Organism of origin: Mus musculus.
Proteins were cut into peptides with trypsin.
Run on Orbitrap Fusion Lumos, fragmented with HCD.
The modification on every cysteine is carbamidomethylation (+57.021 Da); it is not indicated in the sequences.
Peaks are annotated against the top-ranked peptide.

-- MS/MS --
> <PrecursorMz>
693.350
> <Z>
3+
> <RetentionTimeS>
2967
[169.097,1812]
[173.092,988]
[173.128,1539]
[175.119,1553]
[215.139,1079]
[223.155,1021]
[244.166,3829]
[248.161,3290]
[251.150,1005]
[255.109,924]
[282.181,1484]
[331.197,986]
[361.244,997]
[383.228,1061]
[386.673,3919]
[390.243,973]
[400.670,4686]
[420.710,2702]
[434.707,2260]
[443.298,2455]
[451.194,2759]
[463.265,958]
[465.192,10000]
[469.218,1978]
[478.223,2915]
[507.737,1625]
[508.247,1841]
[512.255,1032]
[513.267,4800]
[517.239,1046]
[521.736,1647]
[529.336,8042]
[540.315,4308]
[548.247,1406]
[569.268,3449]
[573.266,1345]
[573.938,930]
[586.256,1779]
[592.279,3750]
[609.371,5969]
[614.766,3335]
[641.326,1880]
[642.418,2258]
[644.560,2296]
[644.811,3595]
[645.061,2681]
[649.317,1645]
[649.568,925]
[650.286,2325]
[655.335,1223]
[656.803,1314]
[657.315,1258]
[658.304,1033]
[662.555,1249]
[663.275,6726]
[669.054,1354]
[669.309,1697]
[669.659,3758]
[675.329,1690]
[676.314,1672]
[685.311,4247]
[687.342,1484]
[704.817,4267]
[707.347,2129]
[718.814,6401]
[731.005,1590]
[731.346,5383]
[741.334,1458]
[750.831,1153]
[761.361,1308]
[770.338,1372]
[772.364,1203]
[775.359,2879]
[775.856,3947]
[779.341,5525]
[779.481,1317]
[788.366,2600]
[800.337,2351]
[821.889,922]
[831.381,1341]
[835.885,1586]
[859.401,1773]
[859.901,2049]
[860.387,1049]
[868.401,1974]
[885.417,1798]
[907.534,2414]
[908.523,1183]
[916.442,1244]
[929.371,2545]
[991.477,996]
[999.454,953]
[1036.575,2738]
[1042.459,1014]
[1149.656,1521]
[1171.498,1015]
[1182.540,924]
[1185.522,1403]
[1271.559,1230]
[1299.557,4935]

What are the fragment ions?
* 248.161 = y2 +TK
* 361.244 = y3 +L
* 529.336 = y5 +PA
* 642.418 = y6 +L
* 779.481 = y7 +H
* 390.243 = y7 2+
* 907.534 = y9 +GA
* 1036.575 = y10 +E
* 1149.656 = y11 +I
* 548.247 = b4
* 663.275 = b5 +D
* 800.337 = b6 +H
* 400.670 = b6 2+
* 929.371 = b7 +E
* 465.192 = b7 2+
* 1042.459 = b8 +I
* 521.736 = b8 2+
* 1171.498 = b9 +E
* 586.256 = b9 2+
* 614.766 = b10 2+ +G
* 1299.557 = b11 +A
* 650.286 = b11 2+
* 718.814 = b12 2+ +H
* 775.359 = b13 2+ +L
* 859.401 = b15 2+ +PA
* 255.109 = b2-NH3
* 1271.559 = a11
* 687.342 = prec-H2O 3+
* 282.181 = internal LPA
* 383.228 = internal PALT
* 775.856 = b13 2+ M+1
* 859.901 = b15 2+ M+1

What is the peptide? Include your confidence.
DRFEDHEIEGAHLPALTK (0.99)

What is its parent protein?
SH3 and multiple ankyrin repeat domains protein 3 (Shank3, Q4ACU6), residues 1686 to 1703.

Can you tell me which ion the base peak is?
Peak at m/z 465.192, assigned b7 2+: the first 7 residues (DRFEDHE), charge 2+.

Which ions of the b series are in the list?
b4, b5, b6, b7, b8, b9, b10, b11, b12, b13 and b15.

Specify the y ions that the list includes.
y2, y3, y5, y6, y7, y9, y10 and y11.